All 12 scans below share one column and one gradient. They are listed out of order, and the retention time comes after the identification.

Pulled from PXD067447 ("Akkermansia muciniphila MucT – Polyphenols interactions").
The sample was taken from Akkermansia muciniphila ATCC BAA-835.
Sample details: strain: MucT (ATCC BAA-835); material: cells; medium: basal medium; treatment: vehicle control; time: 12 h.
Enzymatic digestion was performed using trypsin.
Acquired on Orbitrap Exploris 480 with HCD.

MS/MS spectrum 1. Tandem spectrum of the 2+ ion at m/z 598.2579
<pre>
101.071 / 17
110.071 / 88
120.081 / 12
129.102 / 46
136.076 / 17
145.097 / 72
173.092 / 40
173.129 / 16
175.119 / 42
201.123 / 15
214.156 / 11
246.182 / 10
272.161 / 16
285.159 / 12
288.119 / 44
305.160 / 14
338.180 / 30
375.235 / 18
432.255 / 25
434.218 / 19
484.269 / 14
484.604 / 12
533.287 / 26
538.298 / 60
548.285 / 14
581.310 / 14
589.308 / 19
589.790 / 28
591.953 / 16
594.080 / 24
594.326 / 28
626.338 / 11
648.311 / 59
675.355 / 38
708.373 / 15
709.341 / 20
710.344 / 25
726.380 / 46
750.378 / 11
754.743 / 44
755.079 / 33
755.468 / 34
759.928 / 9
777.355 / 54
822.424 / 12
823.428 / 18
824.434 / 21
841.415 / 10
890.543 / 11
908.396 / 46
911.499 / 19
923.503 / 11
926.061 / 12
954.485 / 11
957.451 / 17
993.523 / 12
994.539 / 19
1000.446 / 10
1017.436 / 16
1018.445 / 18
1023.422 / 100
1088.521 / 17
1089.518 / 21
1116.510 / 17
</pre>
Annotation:
- Imm-Q, 101.071
- a2, 145.097
- b2, 173.092
- y1, 175.119
- b3, 288.119
- y3, 434.218
- y4, 533.287
- y5, 648.311
- y6, 777.355
- y7, 908.396
- y8, 1023.422
Peptide call: TADMEDVMQR
P(correct): 0.99
Next best: n/a
Further peaks fit a co-eluting peptide: EYFRGGGYSVHYVTR (3+, m/z 597.63): y3 375.235, y4 538.298, y5 675.355, b9 1017.436, b10 1116.510
Retention time: 20.5 min

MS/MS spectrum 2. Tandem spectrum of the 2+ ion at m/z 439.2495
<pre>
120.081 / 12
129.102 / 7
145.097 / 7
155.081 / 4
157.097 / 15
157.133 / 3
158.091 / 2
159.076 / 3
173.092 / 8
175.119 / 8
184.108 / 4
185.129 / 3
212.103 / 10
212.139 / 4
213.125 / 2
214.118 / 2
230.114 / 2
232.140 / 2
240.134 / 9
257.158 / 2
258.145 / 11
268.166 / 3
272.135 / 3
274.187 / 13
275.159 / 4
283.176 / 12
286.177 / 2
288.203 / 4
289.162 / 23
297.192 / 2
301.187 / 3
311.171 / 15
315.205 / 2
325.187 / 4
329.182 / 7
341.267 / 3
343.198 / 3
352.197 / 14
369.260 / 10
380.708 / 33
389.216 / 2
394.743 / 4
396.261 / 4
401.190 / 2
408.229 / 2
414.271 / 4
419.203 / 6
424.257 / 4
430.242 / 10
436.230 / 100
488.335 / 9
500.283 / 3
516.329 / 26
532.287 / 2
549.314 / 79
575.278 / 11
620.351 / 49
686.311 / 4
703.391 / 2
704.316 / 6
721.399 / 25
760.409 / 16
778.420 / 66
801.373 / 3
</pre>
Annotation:
- Imm-F, 120.081
- a2, 129.102
- int TA-CO, 145.097
- int TA-H2O, 155.081
- b2, 157.097
- int AI-CO, 157.133
- y1-NH3, 158.091
- int GT, 159.076
- int TA, 173.092
- y1, 175.119
- int AI, 185.129
- int GTA-H2O, 212.103
- int GTA, 230.114
- y2, 232.140
- b3-H2O, 240.134
- b3, 258.145
- int TAI-H2O, 268.166
- y3-NH3, 272.135
- y5++, 275.159
- int TAI, 286.177
- y3, 289.162
- a4, 301.187
- b4-H2O, 311.171
- b4, 329.182
- int GTAI, 343.198
- y7-H2O++, 352.197
- y8-H2O++, 380.708
- y4-NH3, 419.203
- b5-H2O, 424.257
- prec-H2O++, 430.242
- y4, 436.230
- y5-NH3, 532.287
- y5, 549.314
- y6, 620.351
- y7, 721.399
- y8-H2O, 760.409
- y8, 778.420
Peptide call: VGTAIFGGR
P(correct): 0.99
Next best: n/a
Further peaks fit a co-eluting peptide: RIVFPEGEDVR (3+, m/z 439.57): y2 274.187, b3 369.260, y3 389.216, b4 516.329, y5 575.278, y6 704.316, y7 801.373
Retention time: 21.9 min

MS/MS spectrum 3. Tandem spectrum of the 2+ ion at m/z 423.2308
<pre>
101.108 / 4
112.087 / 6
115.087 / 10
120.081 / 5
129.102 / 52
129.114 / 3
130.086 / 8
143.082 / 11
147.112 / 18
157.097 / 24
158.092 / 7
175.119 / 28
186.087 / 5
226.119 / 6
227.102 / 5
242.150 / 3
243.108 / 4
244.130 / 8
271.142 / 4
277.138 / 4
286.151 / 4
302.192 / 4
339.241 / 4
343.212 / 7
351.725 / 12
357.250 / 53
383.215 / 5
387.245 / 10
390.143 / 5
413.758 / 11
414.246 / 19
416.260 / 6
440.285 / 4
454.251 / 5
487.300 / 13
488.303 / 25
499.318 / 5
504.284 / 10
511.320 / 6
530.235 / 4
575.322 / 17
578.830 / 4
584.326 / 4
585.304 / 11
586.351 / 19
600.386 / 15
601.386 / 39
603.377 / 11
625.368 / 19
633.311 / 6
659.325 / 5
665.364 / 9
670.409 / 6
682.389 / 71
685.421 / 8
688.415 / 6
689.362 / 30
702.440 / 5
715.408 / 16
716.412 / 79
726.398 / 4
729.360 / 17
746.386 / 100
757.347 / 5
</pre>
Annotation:
- Imm-K, 101.108
- a2, 129.102
- y1-NH3, 130.086
- y1, 147.112
- b2, 157.097
- int GNA, 243.108
- y4-NH3++, 244.130
- b3, 271.142
- y3-H2O, 339.241
- y3, 357.250
- int GNAM(ox), 390.143
- y4-CH4SO, 440.285
- y4, 504.284
- y5-CH4SO, 511.320
- y5, 575.322
- y6-CH4SO, 625.368
- y7-CH4SO, 682.389
- y6, 689.362
- y7-NH3, 729.360
- y7, 746.386
Peptide call: VGNAM(ox)PLK
P(correct): 0.99
Next best: n/a
Retention time: 8.8 min

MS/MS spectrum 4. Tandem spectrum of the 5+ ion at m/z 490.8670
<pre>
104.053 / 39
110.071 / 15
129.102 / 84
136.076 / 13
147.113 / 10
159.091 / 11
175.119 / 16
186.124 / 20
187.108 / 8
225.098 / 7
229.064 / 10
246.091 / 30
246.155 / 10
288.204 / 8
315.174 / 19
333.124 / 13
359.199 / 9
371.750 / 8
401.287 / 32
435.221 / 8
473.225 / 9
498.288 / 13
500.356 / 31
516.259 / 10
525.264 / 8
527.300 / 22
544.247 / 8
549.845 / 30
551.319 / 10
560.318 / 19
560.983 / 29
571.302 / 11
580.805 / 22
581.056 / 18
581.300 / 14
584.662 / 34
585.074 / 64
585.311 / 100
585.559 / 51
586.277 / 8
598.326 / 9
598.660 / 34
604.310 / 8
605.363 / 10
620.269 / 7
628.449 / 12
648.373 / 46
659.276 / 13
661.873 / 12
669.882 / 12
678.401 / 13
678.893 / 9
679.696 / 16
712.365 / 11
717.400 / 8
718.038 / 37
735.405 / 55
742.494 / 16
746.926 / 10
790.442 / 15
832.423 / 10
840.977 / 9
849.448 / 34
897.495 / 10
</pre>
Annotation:
- Imm-M, 104.053
- Imm-H, 110.071
- Imm-W, 159.091
- y1, 175.119
- y2, 288.204
- y6++, 371.750
- y3, 401.287
- y12+++, 498.288
- y4, 500.356
- y13+++, 527.300
- y9++, 549.845
- y14+++, 560.318
- y15+++, 598.660
- y10-H2O++, 605.363
- y5, 628.449
- y11-NH3++, 669.882
- y11++, 678.401
- y17+++, 679.696
- y18+++, 718.038
- y6, 742.494
- y12++, 746.926
- y13++, 790.442
- y15++, 897.495
Peptide call: LGKDGWDVSHQEPMKNKVLLR
P(correct): 0.99
Next best: n/a
Further peaks fit a co-eluting peptide: MNSPASFVK (2+, m/z 490.75): y1 147.113, b2 246.091, b3 333.124, y5 551.319, y6 648.373, y7 735.405, y8 849.448
Retention time: 20.8 min

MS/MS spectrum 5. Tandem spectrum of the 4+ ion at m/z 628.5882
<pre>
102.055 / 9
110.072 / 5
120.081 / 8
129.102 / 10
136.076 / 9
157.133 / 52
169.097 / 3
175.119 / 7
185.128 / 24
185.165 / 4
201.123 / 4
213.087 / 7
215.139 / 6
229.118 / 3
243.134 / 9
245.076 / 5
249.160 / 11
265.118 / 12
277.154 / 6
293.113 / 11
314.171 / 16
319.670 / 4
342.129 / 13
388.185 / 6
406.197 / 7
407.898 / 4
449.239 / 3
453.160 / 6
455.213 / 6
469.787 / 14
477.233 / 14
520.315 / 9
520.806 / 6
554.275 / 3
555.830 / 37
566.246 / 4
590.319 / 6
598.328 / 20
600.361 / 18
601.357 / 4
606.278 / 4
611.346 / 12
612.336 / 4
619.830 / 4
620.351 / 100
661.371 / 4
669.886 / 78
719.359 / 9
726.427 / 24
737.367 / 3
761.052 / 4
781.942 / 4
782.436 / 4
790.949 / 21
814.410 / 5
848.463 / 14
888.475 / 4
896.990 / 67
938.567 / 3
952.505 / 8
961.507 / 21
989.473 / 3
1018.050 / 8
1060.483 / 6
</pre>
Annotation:
- Imm-E, 102.055
- Imm-H, 110.072
- Imm-F, 120.081
- Imm-Y, 136.076
- a2, 157.133
- y1, 175.119
- b2, 185.128
- int VE-CO, 201.123
- int PD, 213.087
- int IE-CO, 215.139
- int VE, 229.118
- int IE, 243.134
- int DE, 245.076
- int YI-CO, 249.160
- int EY-CO, 265.118
- int YI, 277.154
- int EY, 293.113
- b3, 314.171
- int EPD, 342.129
- int IEY-H2O, 388.185
- int IEY, 406.197
- a4, 449.239
- int IEPD, 455.213
- y7++, 469.787
- b4, 477.233
- y8++, 520.315
- y9++, 555.830
- b5, 590.319
- y15+++, 598.328
- y10-H2O++, 611.346
- y10++, 620.351
- y11-NH3++, 661.371
- y11++, 669.886
- b6, 719.359
- y12++, 726.427
- y13-H2O++, 781.942
- y13-NH3++, 782.436
- y13++, 790.949
- y14++, 848.463
- y15-NH3++, 888.475
- y15++, 896.990
- y7, 938.567
- y16-H2O++, 952.505
- y16++, 961.507
- y17++, 1018.050
- b9, 1060.483
Peptide call: AIEYIEPDELVEATPHFIRLR
P(correct): 0.99
Next best: n/a
Retention time: 39.5 min

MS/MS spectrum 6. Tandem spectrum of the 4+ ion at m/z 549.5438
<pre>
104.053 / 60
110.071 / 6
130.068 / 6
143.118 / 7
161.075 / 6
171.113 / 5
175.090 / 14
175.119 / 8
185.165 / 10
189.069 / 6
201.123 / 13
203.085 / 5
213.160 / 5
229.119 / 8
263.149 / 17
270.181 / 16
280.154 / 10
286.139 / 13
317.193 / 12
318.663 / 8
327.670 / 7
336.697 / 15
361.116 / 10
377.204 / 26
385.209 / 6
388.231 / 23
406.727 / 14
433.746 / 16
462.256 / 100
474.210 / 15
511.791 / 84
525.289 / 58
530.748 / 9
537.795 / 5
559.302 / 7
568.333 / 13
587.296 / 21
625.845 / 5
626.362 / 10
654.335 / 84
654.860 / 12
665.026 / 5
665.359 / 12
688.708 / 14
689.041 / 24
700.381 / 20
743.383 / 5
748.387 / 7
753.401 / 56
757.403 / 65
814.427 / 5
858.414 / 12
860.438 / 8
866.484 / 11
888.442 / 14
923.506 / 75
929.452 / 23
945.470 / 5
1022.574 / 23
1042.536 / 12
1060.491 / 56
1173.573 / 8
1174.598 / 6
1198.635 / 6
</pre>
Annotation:
- Imm-M, 104.053
- Imm-H, 110.071
- int LG-CO, 143.118
- int GM-CO, 161.075
- int LG, 171.113
- a2, 175.090
- y1, 175.119
- int IV-CO, 185.165
- int GM, 189.069
- int DI-CO, 201.123
- b2, 203.085
- int IV, 213.160
- int DI, 229.119
- y5++, 263.149
- int IVG, 270.181
- int GDI, 286.139
- y3, 317.193
- y6-H2O++, 318.663
- y6++, 327.670
- int GMGD, 361.116
- y7++, 377.204
- int GDIV, 385.209
- y4, 388.231
- y8++, 433.746
- y9++, 462.256
- b4, 474.210
- y10++, 511.791
- y5, 525.289
- b10++, 530.748
- a5, 559.302
- y11++, 568.333
- b5, 587.296
- y12++, 625.845
- y6, 654.335
- y19+++, 665.026
- y19+++ iso1, 665.359
- y20+++, 688.708
- y20+++ iso1, 689.041
- b6, 700.381
- y15++, 748.387
- y7, 753.401
- b7, 757.403
- y8, 866.484
- b8, 888.442
- y9, 923.506
- b9, 945.470
- y10, 1022.574
- b10, 1060.491
- b11, 1173.573
Peptide call: MADRILGMGDIVGLVEHAAAR
P(correct): 0.99
Next best: n/a
Retention time: 46.1 min

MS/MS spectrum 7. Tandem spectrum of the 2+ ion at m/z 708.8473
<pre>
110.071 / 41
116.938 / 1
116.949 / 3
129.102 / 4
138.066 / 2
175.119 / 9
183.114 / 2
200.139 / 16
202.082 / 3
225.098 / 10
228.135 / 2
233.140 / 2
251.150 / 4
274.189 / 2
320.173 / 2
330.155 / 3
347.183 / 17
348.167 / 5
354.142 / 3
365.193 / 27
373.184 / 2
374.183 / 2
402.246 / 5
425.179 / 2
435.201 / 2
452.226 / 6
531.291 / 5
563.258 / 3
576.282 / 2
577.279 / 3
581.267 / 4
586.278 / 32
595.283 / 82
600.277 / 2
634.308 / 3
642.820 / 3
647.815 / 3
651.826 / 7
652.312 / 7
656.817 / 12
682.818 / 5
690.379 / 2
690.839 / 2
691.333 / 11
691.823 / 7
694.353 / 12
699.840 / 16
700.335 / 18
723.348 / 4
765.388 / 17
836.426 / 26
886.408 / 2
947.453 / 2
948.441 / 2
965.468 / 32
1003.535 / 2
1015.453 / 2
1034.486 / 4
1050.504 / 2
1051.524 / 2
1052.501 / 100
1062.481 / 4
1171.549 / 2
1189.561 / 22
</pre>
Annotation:
- Imm-H, 110.071
- y1, 175.119
- a2, 200.139
- int HS, 225.098
- b2, 228.135
- int LH, 251.150
- y2, 274.189
- b3-H2O, 347.183
- b3-NH3, 348.167
- int HSE, 354.142
- b3, 365.193
- y3, 402.246
- int HSEA, 425.179
- b4-NH3, 435.201
- b4, 452.226
- y4, 531.291
- b5-H2O, 563.258
- b5, 581.267
- y10-H2O++, 586.278
- y10++, 595.283
- y11-H2O++, 642.820
- y11++, 651.826
- b6, 652.312
- y5, 694.353
- prec-H2O++, 699.840
- prec-NH3++, 700.335
- b7, 723.348
- y6, 765.388
- y7, 836.426
- b8, 886.408
- y8-H2O, 947.453
- y8-NH3, 948.441
- y8, 965.468
- b9, 1015.453
- y9-H2O, 1034.486
- y9, 1052.501
- y10-H2O, 1171.549
- y10, 1189.561
Peptide call: NLHSEAAYEQVR
P(correct): 0.99
Next best: n/a
Retention time: 13.1 min

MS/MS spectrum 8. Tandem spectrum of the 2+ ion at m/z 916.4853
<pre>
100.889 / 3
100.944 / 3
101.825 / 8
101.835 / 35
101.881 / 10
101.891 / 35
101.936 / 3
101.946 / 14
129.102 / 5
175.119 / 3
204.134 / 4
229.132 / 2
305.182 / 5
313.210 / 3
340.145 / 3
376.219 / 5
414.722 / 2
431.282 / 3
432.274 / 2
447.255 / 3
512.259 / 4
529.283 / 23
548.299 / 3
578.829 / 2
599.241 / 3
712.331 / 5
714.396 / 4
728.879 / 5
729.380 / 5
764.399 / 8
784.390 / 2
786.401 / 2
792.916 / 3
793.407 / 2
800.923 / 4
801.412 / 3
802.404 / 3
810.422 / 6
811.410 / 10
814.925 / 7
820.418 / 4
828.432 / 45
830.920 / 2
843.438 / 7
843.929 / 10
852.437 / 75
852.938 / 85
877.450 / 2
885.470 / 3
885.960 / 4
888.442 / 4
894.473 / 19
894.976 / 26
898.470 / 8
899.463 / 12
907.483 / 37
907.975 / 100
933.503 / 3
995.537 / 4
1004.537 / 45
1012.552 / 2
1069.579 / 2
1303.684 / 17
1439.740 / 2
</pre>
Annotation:
- y1-H2O, 129.102
- y2, 204.134
- y3, 305.182
- b2, 313.210
- y4, 376.219
- y5, 447.255
- b4-NH3, 512.259
- b4, 529.283
- y6, 548.299
- b14++, 728.879
- b14++ iso1, 729.380
- b15++, 764.399
- y9-H2O, 802.404
- b7-H2O, 810.422
- b7-NH3, 811.410
- b16++, 814.925
- y9, 820.418
- b7, 828.432
- b17++, 843.438
- b8, 899.463
- prec-H2O++, 907.483
- prec-NH3++, 907.975
- y10, 933.503
- b9-NH3, 995.537
- y11, 1004.537
- b9, 1012.552
- b10, 1069.579
- y14, 1303.684
Peptide call: RRTDALDALGNTTAATGK
P(correct): 0.99
Next best: n/a
Retention time: 17.9 min

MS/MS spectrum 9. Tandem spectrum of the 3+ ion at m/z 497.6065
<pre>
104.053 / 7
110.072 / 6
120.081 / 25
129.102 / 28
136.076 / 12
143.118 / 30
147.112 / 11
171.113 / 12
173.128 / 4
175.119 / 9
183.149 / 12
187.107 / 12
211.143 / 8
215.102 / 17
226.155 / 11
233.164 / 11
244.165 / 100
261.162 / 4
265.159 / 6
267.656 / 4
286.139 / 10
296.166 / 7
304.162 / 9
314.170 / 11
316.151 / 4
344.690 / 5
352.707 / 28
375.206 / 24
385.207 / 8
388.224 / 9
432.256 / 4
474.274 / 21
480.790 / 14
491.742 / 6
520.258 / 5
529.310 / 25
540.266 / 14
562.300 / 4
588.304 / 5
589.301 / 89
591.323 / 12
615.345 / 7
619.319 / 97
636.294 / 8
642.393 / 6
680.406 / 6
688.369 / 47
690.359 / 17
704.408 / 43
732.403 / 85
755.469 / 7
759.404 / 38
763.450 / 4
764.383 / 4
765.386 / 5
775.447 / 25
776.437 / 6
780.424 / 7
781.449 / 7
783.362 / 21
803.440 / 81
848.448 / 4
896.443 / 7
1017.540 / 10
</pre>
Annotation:
- Imm-M, 104.053
- y1-H2O, 129.102
- Imm-Y, 136.076
- int GL-CO, 143.118
- y1, 147.112
- int GL, 171.113
- int VD-CO, 187.107
- int VD, 215.102
- y2-H2O, 226.155
- y2, 244.165
- int AVD, 286.139
- int VDV, 314.170
- y6++, 344.690
- y3, 375.206
- int AVDV, 385.207
- y4, 474.274
- b4, 562.300
- y5, 589.301
- a5, 591.323
- b5, 619.319
- y6, 688.369
- a6, 704.408
- b6, 732.403
- y7, 759.404
- a7, 775.447
- b7, 803.440
- b9, 1017.540
Peptide call: LREYGLAVDVMPK
P(correct): 0.99
Next best: n/a
Retention time: 28.4 min

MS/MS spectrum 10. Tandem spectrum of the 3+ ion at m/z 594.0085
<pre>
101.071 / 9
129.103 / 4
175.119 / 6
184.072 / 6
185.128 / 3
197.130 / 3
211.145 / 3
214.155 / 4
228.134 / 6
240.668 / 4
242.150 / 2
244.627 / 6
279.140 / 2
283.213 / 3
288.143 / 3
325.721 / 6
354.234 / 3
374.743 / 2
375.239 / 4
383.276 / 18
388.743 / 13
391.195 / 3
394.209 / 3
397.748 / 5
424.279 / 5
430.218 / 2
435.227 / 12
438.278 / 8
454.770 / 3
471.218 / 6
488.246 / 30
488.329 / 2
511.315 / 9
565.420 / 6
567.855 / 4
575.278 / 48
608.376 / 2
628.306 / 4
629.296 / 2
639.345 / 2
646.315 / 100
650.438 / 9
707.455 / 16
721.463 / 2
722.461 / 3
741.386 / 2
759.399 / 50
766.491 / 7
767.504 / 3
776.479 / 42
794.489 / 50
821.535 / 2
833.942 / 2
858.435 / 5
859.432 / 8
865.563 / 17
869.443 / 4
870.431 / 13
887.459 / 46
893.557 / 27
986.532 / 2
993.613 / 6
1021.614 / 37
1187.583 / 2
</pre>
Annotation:
- Imm-Q, 101.071
- y1, 175.119
- int IA, 185.128
- int LP, 211.145
- int QI-CO, 214.155
- int VQ, 228.134
- b4++, 240.668
- int QI, 242.150
- y4++, 244.627
- y5-H2O++, 279.140
- y5++, 288.143
- b6++, 325.721
- b7++, 354.234
- b3, 383.276
- b8-H2O++, 388.743
- y3, 391.195
- b8++, 397.748
- y8-H2O++, 435.227
- b9-H2O++, 438.278
- y4-NH3, 471.218
- y4, 488.246
- b10++, 511.315
- b11++, 567.855
- y5, 575.278
- y6-H2O, 628.306
- y6, 646.315
- b6, 650.438
- b7, 707.455
- y7-H2O, 741.386
- y7, 759.399
- a8, 766.491
- b8-H2O, 776.479
- b8, 794.489
- a9, 865.563
- y8-H2O, 869.443
- y8-NH3, 870.431
- y8, 887.459
- b9, 893.557
- y9, 986.532
- b10, 1021.614
Peptide call: RLLPIGGSVQIASPSER
P(correct): 0.99
Next best: n/a
Retention time: 27.5 min

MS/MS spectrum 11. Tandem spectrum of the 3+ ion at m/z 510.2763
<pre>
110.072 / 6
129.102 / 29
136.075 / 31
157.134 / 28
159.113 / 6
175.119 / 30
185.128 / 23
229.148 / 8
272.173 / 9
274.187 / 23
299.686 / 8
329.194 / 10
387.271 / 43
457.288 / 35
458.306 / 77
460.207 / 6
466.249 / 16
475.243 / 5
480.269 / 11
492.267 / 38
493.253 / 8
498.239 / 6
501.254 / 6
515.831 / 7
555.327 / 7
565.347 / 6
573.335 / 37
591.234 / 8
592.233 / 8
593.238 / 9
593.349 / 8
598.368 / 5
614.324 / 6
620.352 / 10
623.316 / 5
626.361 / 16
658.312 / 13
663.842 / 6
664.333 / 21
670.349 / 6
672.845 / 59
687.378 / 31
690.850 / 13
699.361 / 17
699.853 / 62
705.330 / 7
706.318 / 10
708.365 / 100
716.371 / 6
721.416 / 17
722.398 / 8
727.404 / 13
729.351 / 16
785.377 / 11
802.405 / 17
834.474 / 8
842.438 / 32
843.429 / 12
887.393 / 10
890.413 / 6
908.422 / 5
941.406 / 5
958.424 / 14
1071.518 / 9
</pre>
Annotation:
- a2, 157.134
- y1, 175.119
- b2, 185.128
- y2, 274.187
- y3, 387.271
- y4, 458.306
- b5, 555.327
- y5, 573.335
- a6, 598.368
- y11++, 623.316
- b6, 626.361
- y12-H2O++, 663.842
- y12-NH3++, 664.333
- y6-NH3, 670.349
- y12++, 672.845
- y6, 687.378
- y13-H2O++, 699.361
- y13-NH3++, 699.853
- y13++, 708.365
- b7, 727.404
- y7-NH3, 785.377
- y7, 802.405
- b8, 842.438
Peptide call: IAVRDATDNDALVR
P(correct): 0.99
Next best: n/a
Retention time: 17.8 min

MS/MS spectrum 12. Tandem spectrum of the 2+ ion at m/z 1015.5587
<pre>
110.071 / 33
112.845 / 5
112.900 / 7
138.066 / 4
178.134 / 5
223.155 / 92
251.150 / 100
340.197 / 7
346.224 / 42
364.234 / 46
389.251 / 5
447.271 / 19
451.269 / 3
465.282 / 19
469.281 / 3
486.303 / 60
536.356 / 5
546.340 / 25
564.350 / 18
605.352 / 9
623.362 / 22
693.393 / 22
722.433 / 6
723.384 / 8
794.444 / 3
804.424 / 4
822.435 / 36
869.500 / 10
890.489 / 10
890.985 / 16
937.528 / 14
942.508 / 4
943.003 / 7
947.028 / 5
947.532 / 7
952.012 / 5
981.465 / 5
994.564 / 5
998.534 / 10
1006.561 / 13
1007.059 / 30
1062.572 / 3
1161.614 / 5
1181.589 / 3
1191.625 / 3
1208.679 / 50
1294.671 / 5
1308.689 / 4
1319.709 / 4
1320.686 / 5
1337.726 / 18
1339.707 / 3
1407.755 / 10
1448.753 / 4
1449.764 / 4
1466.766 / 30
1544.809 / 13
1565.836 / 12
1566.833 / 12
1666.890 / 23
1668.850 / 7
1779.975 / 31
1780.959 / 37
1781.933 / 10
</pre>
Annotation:
- Imm-H, 110.071
- a2, 223.155
- b2, 251.150
- int PNK, 340.197
- b3-H2O, 346.224
- b3, 364.234
- y3, 389.251
- b4-H2O, 447.271
- b4, 465.282
- y4-NH3, 469.281
- y4, 486.303
- a5, 536.356
- b5-H2O, 546.340
- b5, 564.350
- y5, 623.362
- b6, 693.393
- y6, 722.433
- int PIEFVH, 723.384
- a7, 794.444
- b7-H2O, 804.424
- b7, 822.435
- y7, 869.500
- y15++, 890.489
- y15++ iso1, 890.985
- b16++, 942.508
- b16++ iso1, 943.003
- y16++, 947.028
- y16++ iso1, 947.532
- y8, 998.534
- prec-H2O++, 1006.561
- prec-H2O++ iso1, 1007.059
- b10, 1161.614
- y10, 1208.679
- b11, 1308.689
- y11-H2O, 1319.709
- y11-NH3, 1320.686
- y11, 1337.726
- b12, 1407.755
- y12-H2O, 1448.753
- y12-H2O iso1, 1449.764
- y12, 1466.766
- b13, 1544.809
- y13, 1565.836
- y13 iso1, 1566.833
- y14, 1666.890
- y15, 1779.975
Peptide call: HIITVEEPIEFVHPNKK
P(correct): 0.99
Next best: n/a
Retention time: 25.3 min